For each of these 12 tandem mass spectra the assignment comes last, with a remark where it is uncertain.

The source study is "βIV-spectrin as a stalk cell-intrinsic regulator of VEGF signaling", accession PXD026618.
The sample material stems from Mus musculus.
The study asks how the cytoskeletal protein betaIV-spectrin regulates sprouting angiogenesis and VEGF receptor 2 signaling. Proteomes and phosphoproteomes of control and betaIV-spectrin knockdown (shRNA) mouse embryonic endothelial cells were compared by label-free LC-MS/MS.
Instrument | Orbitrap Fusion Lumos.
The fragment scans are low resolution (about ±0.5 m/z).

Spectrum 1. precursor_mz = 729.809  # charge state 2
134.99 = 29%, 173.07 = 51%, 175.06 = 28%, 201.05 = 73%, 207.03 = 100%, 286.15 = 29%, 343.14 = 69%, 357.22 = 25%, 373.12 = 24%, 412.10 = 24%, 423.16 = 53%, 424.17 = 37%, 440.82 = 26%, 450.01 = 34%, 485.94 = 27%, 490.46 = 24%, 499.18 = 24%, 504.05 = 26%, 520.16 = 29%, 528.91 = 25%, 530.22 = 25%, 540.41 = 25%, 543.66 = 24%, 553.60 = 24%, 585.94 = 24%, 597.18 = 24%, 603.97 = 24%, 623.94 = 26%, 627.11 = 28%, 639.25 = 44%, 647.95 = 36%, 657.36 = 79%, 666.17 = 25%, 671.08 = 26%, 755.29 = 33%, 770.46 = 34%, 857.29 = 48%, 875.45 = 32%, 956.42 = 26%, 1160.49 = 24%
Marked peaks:
173.07	a2
175.06	y1
201.05	b2
343.14	y3
357.22	b4-H2O
412.10	y4-H3PO4
499.18	y5-H3PO4
504.05	b5
597.18	y5
657.36	y7-H3PO4
755.29	y7
770.46	y8-H3PO4
857.29	y9-H3PO4
1160.49	y12-H3PO4
Sequence: AESSESLSASS(+79.97)PAR
Assignment confidence: 85%
Next best: AESSESLSAS(+79.97)SPAR, 10%
The site of the modification is ambiguous.
Matched intensity: 40%

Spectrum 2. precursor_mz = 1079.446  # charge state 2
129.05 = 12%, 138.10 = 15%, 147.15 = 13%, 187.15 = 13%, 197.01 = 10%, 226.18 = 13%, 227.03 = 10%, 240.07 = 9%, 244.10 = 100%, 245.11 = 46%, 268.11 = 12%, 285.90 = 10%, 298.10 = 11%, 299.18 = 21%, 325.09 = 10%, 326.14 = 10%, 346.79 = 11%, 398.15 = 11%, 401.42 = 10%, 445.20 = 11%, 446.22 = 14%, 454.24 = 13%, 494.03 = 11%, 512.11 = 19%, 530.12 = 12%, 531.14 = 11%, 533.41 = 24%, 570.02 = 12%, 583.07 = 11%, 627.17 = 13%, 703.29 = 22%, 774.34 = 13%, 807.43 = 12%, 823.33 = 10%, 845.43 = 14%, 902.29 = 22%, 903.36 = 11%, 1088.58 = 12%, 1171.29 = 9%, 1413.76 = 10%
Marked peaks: none
Sequence: none found

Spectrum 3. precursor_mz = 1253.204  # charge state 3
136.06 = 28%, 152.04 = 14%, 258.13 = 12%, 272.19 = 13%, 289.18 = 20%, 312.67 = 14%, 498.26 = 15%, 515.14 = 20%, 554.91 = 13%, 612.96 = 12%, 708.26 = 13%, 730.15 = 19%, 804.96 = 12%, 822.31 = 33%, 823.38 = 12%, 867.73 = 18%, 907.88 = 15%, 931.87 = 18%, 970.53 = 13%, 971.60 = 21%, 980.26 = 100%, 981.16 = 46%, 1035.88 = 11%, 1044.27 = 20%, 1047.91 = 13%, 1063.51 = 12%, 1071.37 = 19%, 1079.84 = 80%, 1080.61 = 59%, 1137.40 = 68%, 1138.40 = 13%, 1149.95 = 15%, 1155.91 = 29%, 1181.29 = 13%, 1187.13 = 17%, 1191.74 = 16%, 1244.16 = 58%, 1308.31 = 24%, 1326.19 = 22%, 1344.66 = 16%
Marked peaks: none
Sequence: none found

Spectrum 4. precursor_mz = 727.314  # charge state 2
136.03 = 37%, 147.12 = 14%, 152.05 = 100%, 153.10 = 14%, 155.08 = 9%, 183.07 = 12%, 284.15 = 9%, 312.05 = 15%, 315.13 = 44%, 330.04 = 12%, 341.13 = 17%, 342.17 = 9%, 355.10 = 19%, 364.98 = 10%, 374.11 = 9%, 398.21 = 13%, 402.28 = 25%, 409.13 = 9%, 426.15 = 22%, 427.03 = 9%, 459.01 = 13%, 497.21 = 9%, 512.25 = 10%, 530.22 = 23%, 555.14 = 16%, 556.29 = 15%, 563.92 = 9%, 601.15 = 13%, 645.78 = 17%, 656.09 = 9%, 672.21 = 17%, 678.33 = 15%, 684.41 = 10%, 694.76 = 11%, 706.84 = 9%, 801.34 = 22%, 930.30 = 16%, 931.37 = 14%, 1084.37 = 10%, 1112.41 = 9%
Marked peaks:
147.12	y1
155.08	b2-H2O
315.13	y3
355.10	b4-H3PO4
402.28	y4
426.15	b5-H3PO4
512.25	y6-H2O
530.22	y6
555.14	b6-H3PO4
601.15	y7
672.21	y8
678.33	p-H3PO4++
684.41	b7-H3PO4
801.34	y9
930.30	y10
1084.37	y12-H3PO4
Sequence: GDVT(+79.97)AEEAAGASPAK
Assignment confidence: 99%
Next best: none found
Matched intensity: 42%

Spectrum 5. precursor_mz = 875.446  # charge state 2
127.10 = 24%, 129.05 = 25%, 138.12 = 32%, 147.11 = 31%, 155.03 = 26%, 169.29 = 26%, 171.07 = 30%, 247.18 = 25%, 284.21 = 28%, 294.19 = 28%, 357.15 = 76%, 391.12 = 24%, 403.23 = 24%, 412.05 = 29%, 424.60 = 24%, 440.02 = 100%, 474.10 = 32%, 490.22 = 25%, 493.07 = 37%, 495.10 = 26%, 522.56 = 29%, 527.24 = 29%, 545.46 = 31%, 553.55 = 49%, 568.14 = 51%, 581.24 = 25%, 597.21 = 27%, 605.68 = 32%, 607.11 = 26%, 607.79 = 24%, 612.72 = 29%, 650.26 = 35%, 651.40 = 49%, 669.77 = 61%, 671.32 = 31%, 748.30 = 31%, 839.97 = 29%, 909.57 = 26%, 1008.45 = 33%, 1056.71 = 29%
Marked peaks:
129.05	y1-H2O
147.11	y1
357.15	y3
650.26	y6-H3PO4
651.40	y5
748.30	y6
909.57	y9-H3PO4
1056.71	y10-H3PO4
Sequence: ISLPGQM(+15.99)TGTPIT(+79.97)PLK
Assignment confidence: 98%
Next best: none found
Matched intensity: 22%

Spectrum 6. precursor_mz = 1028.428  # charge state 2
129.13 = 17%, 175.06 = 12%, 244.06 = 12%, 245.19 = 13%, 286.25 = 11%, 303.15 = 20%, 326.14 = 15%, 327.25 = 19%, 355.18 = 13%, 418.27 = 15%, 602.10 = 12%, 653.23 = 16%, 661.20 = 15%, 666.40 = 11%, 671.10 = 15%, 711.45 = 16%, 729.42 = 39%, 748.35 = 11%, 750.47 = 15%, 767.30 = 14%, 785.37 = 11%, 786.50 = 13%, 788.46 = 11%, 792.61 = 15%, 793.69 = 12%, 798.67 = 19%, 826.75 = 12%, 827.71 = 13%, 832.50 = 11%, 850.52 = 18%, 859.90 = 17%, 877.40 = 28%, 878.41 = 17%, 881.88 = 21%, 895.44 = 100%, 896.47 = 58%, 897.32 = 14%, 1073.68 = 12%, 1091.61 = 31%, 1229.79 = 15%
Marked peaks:
129.13	y1-H2O
286.25	y2-NH3
303.15	y2
418.27	y3
602.10	b6-H3PO4
711.45	y6-H2O
729.42	y6
826.75	y13++
877.40	b15++
895.44	y8-H3PO4
1091.61	y10-H3PO4
Sequence: TSSKES(+79.97)S(+79.97)PVPS(+79.97)PTLDRK
Assignment confidence: 70%
Next best: TS(+79.97)SKESS(+79.97)PVPS(+79.97)PTLDRK, 5%; TSS(+79.97)KESS(+79.97)PVPS(+79.97)PTLDRK, 5%; other, 20%
The site of the modification is ambiguous.

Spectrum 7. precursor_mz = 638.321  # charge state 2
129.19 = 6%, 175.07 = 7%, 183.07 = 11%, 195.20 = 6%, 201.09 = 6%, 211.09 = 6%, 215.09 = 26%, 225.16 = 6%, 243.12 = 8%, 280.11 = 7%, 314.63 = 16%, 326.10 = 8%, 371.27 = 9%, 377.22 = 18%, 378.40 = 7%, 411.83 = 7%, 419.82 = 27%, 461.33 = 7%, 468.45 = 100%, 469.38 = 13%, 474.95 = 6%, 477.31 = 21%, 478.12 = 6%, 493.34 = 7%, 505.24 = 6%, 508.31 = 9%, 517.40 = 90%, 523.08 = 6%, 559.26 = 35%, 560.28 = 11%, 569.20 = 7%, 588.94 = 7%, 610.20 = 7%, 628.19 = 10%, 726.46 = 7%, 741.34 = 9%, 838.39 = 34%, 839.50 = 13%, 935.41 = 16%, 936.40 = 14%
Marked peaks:
175.07	y1
215.09	a2
225.16	b2-H2O
243.12	b2
280.11	y5++
314.63	y6-H3PO4++
371.27	y7-H3PO4++
419.82	y8-H3PO4++
468.45	y9-H3PO4++
508.31	y9-H2O++
517.40	y9++
559.26	y5
560.28	y5 iso1
628.19	y6-H3PO4
741.34	y7-H3PO4
838.39	y8-H3PO4
935.41	y9-H3PO4
936.40	y8
Sequence: ELPPLS(+79.97)PSLSR
Assignment confidence: 99%
Next best: none found
Matched intensity: 70%

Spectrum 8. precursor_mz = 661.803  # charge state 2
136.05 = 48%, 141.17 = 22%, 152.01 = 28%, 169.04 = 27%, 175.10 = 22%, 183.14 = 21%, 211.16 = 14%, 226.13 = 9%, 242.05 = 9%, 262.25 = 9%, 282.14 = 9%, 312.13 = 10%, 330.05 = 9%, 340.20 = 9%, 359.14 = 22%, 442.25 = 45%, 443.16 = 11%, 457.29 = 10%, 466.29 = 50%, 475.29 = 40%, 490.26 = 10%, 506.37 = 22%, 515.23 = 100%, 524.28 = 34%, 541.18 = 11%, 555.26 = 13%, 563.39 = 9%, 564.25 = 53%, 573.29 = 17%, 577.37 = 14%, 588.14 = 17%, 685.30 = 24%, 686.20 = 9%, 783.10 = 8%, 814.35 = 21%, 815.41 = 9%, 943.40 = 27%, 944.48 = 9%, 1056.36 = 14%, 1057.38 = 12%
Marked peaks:
141.17	a2
169.04	b2
175.10	y1
262.25	y2
282.14	b3
359.14	y3
541.18	y5-H3PO4
685.30	y7-H3PO4
686.20	y7-H3PO4 iso1
783.10	y7
814.35	y8-H3PO4
815.41	y8-H3PO4 iso1
943.40	y9-H3PO4
944.48	y9-H3PO4 iso1
1056.36	y10-H3PO4
Sequence: APLEEGSLS(+79.97)PSR
Assignment confidence: 90%
Next best: APLEEGS(+79.97)LSPSR, 10%
The site of the modification is ambiguous.
Matched intensity: 28%

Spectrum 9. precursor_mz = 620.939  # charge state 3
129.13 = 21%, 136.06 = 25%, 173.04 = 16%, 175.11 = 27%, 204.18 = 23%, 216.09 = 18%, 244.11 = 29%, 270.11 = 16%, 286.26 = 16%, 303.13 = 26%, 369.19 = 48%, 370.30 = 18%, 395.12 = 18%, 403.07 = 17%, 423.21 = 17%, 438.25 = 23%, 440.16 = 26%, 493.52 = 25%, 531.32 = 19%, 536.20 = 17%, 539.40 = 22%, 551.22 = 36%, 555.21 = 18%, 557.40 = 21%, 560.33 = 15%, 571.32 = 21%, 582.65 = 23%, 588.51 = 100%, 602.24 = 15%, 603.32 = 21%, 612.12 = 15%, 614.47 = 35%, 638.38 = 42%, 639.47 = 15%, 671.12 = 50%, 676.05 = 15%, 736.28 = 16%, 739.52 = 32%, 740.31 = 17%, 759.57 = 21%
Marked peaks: none
Sequence: unidentified

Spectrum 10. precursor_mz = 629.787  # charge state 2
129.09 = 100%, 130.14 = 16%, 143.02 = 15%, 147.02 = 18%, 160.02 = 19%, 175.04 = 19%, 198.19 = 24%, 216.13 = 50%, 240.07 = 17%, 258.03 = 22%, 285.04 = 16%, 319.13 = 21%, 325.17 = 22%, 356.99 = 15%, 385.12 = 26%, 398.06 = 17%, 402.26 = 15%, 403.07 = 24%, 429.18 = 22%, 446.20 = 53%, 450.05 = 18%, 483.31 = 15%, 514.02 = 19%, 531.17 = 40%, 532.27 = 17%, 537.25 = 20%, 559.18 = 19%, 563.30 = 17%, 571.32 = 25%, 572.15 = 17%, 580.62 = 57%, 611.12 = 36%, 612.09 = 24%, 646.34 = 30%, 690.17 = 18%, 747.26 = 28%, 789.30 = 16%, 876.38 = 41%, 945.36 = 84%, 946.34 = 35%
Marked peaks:
175.04	y1
198.19	b2-H2O
216.13	b2
258.03	b5-H3PO4++
285.04	b3-H3PO4
429.18	y4-NH3
446.20	y4
537.25	y10-H3PO4++
559.18	y5
580.62	p-H3PO4++
646.34	y6
747.26	y7
876.38	y8
945.36	y9-H3PO4
946.34	y9-H3PO4 iso1
Sequence: SKS(+79.97)ETSLPSSR
Assignment confidence: 95%
Next best: none found
Matched intensity: 47%

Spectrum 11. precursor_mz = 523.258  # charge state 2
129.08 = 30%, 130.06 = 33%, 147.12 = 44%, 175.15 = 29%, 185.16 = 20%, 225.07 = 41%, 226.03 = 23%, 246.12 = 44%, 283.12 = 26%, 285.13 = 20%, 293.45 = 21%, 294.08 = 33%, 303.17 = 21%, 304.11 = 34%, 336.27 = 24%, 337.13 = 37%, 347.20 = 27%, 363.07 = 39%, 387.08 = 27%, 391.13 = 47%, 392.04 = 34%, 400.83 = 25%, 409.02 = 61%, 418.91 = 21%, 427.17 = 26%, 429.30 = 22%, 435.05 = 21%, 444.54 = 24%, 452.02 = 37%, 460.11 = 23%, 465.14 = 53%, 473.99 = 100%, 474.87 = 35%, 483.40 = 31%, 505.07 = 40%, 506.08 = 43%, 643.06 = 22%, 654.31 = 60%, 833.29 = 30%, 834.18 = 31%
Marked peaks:
129.08	y1-H2O
147.12	y1
246.12	y2
285.13	y4++
400.83	b6++
473.99	p-H3PO4++
Sequence: LFTDRS(+79.97)VK
Assignment confidence: 95%
Next best: none found
Matched intensity: 19%

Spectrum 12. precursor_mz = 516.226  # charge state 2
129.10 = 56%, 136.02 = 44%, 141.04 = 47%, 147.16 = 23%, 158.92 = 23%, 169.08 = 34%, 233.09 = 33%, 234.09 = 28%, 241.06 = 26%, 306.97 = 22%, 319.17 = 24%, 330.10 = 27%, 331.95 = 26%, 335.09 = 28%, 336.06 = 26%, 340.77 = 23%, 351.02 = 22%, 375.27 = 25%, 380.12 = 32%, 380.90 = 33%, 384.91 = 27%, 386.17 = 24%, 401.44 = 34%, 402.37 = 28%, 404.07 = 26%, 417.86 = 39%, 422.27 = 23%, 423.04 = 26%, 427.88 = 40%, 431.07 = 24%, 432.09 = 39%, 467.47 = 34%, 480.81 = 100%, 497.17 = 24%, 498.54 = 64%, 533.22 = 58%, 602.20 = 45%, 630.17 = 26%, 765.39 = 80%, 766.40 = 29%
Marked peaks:
129.10	y1-H2O
136.02	imm Y
141.04	a2
147.16	y1
169.08	b2
331.95	b3
335.09	y3
467.47	p-H3PO4++
480.81	y8++
533.22	y5
602.20	y6-H3PO4
765.39	y7-H3PO4
766.40	y7-H3PO4 iso1
Sequence: APYS(+79.97)PTTSK
Assignment confidence: 98%
Next best: none found
Matched intensity: 43%